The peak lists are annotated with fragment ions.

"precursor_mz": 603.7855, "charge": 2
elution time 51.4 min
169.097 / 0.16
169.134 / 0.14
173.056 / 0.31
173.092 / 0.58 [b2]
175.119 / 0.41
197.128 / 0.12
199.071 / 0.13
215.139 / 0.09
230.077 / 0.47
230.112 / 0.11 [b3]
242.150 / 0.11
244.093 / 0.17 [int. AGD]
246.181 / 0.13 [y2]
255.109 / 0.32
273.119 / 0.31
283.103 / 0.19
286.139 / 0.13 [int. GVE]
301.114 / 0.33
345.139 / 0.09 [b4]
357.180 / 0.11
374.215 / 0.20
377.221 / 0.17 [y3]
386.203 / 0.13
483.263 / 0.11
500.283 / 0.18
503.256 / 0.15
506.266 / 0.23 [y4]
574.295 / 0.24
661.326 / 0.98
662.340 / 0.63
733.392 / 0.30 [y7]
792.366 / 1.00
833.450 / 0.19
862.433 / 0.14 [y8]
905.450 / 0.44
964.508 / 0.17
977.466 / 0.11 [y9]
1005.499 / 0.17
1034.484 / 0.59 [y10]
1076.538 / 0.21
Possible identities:
* TAGDEAGVEMVK (0.98)
Chemical formula: C49H83N13O20S; Monoisotopic mass: 1205.5598 Da; Mass error: -2.8 ppm; Protein match: Sulfonate ABC transporter, periplasmic sulfonate-binding protein (SPO3620, Q5LME3); Organism: Ruegeria pomeroyi; Precursor neutral mass: 1205.556 Da; Residues the ladder does not order: T1-A2, A6-V8, V11-K12
Another precursor seems to contribute: GDGALMSAEQAR, charge 2, m/z 603.28; its peaks: 173.056 -> b2, 175.119 -> y1, 230.077 -> b3, 301.114 -> b4, 374.215 -> y3, 503.256 -> y4, 574.295 -> y5, 661.326 -> y6, 792.366 -> y7, 905.450 -> y8

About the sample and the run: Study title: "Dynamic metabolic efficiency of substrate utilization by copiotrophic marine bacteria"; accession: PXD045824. Species listed for the study: Alteromonas macleodii and Ruegeria pomeroyi DSS-3. The sample: strain: DSS-3; material: cells; medium: glucose + acetate. Proteins were cut into peptides with trypsin. The experiment used Orbitrap Fusion as its mass spectrometer.